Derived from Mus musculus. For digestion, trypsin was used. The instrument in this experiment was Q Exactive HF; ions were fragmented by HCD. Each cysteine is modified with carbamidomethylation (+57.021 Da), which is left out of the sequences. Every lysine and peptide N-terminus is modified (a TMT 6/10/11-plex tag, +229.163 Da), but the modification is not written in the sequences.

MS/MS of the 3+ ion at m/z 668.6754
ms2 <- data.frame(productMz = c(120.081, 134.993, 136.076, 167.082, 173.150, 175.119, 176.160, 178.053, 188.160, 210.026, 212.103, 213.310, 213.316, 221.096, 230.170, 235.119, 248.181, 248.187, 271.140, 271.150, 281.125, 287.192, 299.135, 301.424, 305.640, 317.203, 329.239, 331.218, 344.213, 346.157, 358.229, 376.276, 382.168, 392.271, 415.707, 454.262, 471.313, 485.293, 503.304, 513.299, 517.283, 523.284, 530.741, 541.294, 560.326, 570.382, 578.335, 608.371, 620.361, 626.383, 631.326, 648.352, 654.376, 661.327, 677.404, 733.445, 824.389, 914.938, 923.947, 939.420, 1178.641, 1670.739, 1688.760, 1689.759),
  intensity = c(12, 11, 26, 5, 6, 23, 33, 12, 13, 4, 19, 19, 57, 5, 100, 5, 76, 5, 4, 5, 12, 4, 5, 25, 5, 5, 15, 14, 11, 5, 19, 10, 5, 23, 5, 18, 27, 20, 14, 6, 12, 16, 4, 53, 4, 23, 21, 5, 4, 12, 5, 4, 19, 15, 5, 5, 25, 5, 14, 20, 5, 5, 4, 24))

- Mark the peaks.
    175.119 y1
  661.327 y6
  824.389 y7
  939.420 y8
  317.203 b1
  454.262 b2
  541.294 b3
  271.150 b3^2
  654.376 b4
  523.284 b3-18
  513.299 a3
  626.383 a4
  271.140 internal-AQA
  281.125 internal-PNS-18
  299.135 internal-PNS
  136.076 immonium Y
  230.170 intact tag

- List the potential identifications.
  SHSLPNSLDYAQASER 99%